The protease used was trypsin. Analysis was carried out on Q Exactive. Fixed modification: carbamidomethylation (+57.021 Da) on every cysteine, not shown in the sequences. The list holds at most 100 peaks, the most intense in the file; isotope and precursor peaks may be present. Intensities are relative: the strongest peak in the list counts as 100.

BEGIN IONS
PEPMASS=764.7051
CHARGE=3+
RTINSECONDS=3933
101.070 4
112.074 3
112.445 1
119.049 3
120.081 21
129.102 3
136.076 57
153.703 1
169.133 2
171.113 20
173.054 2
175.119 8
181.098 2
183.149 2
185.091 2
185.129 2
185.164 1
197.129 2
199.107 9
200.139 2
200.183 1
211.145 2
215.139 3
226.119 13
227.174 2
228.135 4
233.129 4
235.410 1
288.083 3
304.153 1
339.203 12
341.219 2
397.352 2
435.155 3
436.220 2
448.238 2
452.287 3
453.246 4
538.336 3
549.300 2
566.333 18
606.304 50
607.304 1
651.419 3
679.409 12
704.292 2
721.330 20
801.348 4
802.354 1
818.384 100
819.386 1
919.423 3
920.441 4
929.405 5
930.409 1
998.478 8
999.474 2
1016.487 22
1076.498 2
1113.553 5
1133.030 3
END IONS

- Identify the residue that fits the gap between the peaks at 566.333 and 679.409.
  Peak-to-peak difference 113.076; matches leucine or isoleucine (L/I), residue mass 113.084.

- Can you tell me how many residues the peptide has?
  It has 20 residues.

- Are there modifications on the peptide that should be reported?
  Modifications to report: none.

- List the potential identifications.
    LPQLNIFGDDYPTPDGTCIR (99%)

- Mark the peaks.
    101.070 Q immonium
  120.081 F immonium
  136.076 Y immonium
  171.113 int(PT-CO)
  175.119 y_1
  181.098 int(PT-H2O)
  183.149 a_2
  199.107 int(PT)
  200.139 int(LN-CO)
  211.145 b_2
  226.119 int(PQ)
  228.135 int(LN)
  288.083 int(GDD)
  339.203 b_3
  341.219 int(LNI)
  448.238 y_3
  452.287 b_4
  453.246 int(PQLN)
  538.336 a_5
  549.300 b_5-NH3
  566.333 b_5
  606.304 y_5
  607.304 y_5 isotope
  651.419 a_6
  679.409 b_6
  704.292 y_6-NH3
  721.330 y_6
  801.348 y_7-NH3
  802.354 y_7-NH3 isotope
  818.384 y_7
  819.386 y_7 isotope
  919.423 y_8
  998.478 y_9-H2O
  999.474 y_9-H2O isotope
  1016.487 y_9
  1113.553 b_10

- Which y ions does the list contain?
  y1, y3, y5, y6, y7, y8 and y9.

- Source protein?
  UDP-glucose 4-epimerase (galE, S5ZXG7, Treponema pedis), residues 213 to 232.